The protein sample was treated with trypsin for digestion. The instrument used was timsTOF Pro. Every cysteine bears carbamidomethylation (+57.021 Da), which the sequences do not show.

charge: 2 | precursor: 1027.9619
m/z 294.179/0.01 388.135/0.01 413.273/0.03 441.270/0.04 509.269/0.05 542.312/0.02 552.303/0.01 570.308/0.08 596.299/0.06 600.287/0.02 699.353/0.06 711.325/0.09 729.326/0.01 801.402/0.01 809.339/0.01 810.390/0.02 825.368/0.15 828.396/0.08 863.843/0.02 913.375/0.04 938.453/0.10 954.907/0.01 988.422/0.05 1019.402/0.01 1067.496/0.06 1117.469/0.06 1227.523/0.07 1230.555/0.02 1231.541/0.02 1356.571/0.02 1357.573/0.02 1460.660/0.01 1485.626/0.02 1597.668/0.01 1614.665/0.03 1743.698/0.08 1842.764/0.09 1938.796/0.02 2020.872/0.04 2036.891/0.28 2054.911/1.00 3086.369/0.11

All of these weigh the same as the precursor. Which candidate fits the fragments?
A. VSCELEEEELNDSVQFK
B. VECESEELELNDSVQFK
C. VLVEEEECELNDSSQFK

Chosen: C (VLVEEEECELNDSSQFK).

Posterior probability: 0.99
Peak labels: 294.18 -> y2, 509.27 -> y4, 596.30 -> y5, 711.33 -> y6, 825.37 -> y7, 938.45 -> y8, 1067.50 -> y9, 1227.52 -> y10, 1356.57 -> y11, 1485.63 -> y12, 1614.67 -> y13, 1743.70 -> y14, 1842.76 -> y15, 441.27 -> b4, 570.31 -> b5, 699.35 -> b6, 828.40 -> b7, 988.42 -> b8, 1117.47 -> b9, 1230.56 -> b10, 863.84 -> y14-NH3++, 913.38 -> y15-NH3++, 1938.80 -> y16-NH3, 552.30 -> b5-H2O, 810.39 -> b7-H2O, 413.27 -> a4, 2054.91 -> prec, 388.14 -> int. EEE, 1357.57 -> y11 isotope